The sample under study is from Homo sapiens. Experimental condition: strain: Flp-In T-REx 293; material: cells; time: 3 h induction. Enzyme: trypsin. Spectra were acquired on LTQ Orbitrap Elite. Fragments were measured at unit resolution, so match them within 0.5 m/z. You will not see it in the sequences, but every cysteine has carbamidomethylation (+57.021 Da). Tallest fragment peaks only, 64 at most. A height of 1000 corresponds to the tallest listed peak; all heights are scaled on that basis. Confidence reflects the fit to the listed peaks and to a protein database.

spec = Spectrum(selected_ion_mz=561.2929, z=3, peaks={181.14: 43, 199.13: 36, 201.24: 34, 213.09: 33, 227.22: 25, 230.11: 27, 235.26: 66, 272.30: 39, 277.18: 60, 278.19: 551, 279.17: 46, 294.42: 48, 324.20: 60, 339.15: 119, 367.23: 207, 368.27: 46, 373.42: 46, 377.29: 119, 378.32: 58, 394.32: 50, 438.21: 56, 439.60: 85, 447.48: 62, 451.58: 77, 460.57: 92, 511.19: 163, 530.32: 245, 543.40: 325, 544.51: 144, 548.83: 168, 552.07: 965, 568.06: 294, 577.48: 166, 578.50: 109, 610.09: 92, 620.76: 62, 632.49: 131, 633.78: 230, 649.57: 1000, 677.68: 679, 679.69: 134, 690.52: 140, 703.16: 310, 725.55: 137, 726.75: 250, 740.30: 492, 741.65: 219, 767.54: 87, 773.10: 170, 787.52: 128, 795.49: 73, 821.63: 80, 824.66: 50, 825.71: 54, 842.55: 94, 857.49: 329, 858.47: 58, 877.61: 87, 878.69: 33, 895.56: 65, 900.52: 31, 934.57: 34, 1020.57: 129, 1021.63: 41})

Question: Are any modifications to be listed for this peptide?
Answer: Affirmative: a heavy SILAC label on R15.

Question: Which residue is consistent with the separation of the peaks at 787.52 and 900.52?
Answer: A difference of 113.00 is observed; it matches leucine or isoleucine (L/I), residue mass 113.08.

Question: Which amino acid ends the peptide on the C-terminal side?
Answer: Arginine, R.

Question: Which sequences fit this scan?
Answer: EAALYPHLPPEADPR[+6.0201]
Probability: 99%

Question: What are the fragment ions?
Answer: 181.14 y1 | 201.24 b2 | 272.30 b3 | 278.19 y2 | 367.23 b4-H2O | 368.27 b4-H2O M+1 | 394.32 y7++ | 439.60 b8-H2O++ | 530.32 b5-H2O | 568.06 y10++ | 610.09 b11++ | 649.57 y11++ | 690.52 y6 | 703.16 b13++ | 741.65 y13++ | 787.52 y7 | 877.61 b8-H2O | 878.69 b8-H2O M+1 | 895.56 b8 | 900.52 y8 | 1020.57 y9-NH3 | 1021.63 y9-NH3 M+1

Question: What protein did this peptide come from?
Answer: Sequestosome-1 (SQSTM1, Q13501), residues 379 to 393.